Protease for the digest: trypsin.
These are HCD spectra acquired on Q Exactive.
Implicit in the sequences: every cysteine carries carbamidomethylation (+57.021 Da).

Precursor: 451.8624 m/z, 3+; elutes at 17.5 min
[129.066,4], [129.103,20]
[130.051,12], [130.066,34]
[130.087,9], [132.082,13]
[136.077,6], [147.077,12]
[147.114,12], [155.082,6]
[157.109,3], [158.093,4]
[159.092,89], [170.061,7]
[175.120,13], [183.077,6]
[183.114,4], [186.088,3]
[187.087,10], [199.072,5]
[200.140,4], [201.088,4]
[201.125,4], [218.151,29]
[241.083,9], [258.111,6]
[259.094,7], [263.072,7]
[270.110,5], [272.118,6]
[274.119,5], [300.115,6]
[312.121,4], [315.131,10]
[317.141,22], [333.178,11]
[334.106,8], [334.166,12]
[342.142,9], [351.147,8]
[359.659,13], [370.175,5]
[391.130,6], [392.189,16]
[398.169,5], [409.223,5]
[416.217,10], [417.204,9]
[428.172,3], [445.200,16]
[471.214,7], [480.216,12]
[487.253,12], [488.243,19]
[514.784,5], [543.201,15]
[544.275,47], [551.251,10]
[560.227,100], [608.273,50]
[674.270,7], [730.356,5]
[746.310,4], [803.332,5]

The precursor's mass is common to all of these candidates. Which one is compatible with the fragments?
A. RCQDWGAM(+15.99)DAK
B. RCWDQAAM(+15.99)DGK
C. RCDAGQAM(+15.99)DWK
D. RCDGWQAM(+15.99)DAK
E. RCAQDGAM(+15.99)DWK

A (RCQDWGAM(+15.99)DAK).

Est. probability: 99%
Ion assignments:
ion	m/z
y1	147.114
y2	218.151
y3	333.178
y4	480.216
y5	551.251
y6	608.273
b2	317.141
b3	445.200
b4	560.227
b5	746.310
b6	803.332
y1-H2O	129.103
y1-NH3	130.087
y2-H2O	200.140
y2-NH3	201.125
y4-CH4SO	416.217
y5-CH4SO	487.253
y6-CH4SO	544.275
y7-CH4SO	730.356
b2-NH3	300.115
b3-NH3	428.172
b4-NH3	543.201
a3	417.204
int GA	129.066
int M(+15.99)D	263.072
int AM(+15.99)D	334.106
int GAM(+15.99)D	391.130
Imm-W	159.092